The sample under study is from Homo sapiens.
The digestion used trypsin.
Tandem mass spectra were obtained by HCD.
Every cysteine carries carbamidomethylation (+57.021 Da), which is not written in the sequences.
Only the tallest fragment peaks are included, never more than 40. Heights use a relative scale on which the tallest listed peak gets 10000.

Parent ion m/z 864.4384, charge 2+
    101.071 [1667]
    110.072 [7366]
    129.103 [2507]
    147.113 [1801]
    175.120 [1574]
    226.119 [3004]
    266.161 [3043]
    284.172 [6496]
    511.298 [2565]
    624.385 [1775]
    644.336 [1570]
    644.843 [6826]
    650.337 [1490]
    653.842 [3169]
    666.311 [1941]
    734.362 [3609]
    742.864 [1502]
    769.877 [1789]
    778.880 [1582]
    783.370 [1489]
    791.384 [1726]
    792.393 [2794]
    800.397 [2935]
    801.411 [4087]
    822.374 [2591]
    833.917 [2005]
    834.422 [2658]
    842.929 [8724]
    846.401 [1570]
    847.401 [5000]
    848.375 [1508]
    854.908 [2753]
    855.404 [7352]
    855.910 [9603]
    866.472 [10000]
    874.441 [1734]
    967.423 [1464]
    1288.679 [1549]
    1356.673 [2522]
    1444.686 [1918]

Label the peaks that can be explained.
y1 +K (147.113), y2 +H (284.172), y4 +NI (511.298), y5 +I (624.385), y11 2+ (650.337), y12 +G (1356.673), y13 2+ +Q (742.864), y14 2+ +V (792.393), b9 (967.423), b12 2+ +HIN (666.311), b13 +I (1444.686), b14 2+ +H (791.384), y1-H2O (129.103), y2-H2O (266.161), y13-NH3 2+ (734.362), b2-H2O (226.119), prec-NH3 2+ (855.910), imm. Q (101.071), imm. H (110.072)

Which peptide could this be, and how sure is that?
(carb)-TVQGSGHQEHINIHK
Est. probability: 0.99

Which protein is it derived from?
Src substrate cortactin (CTTN, Q14247), residues 43 to 57.

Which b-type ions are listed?
b9, b12, b13 and b14.

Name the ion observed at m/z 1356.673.
The annotation at m/z 1356.673 is y12, which stands for the last 12 residues (GSGHQEHINIHK), charge 1+.

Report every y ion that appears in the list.
y1, y2, y4, y5, y11, y12, y13 and y14.